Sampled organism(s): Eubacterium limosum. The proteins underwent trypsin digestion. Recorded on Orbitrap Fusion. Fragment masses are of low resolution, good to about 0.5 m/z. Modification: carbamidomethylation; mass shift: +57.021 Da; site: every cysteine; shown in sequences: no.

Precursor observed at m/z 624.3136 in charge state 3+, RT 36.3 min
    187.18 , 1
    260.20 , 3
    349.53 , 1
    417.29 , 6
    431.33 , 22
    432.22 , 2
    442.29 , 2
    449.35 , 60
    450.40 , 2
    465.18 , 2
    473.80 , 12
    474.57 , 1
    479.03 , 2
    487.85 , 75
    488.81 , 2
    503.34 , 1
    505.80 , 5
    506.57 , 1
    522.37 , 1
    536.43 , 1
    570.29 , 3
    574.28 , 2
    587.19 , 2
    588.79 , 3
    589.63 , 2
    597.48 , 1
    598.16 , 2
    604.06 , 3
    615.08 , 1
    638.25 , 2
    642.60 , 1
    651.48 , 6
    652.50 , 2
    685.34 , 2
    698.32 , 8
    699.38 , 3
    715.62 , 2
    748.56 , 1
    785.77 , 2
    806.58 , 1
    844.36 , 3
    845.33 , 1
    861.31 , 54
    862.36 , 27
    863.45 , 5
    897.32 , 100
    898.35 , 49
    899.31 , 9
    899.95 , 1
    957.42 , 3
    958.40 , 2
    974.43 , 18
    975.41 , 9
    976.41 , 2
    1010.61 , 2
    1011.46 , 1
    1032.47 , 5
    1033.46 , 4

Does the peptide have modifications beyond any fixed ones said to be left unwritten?
No, none.

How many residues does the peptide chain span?
Residues: 15.

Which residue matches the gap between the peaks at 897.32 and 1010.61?
The peaks are 113.29 apart, matching leucine or isoleucine (L/I) with residue mass 113.08.

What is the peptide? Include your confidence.
INDVQQYLPDYFDIK [0.99]

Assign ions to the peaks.
y2 (260.20), b7^2 (431.33), y7^2 (449.35), b8^2 (487.85), y8^2 (505.80), b5 (570.29), y10^2 (651.48), y5 (685.34), b6 (698.32), b6 13C (699.38), b7-NH3 (844.36), b7-NH3 13C (845.33), b7 (861.31), b7 13C (862.36), y7 (897.32), y7 13C (898.35), b8-NH3 (957.42), b8-NH3 13C (958.40), b8 (974.43), b8 13C (975.41), y8 (1010.61), y8 13C (1011.46)

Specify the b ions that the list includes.
b5, b6, b7 and b8.

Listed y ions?
y2, y5, y7, y8 and y10.

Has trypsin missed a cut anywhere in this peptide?
Missed sites: 0.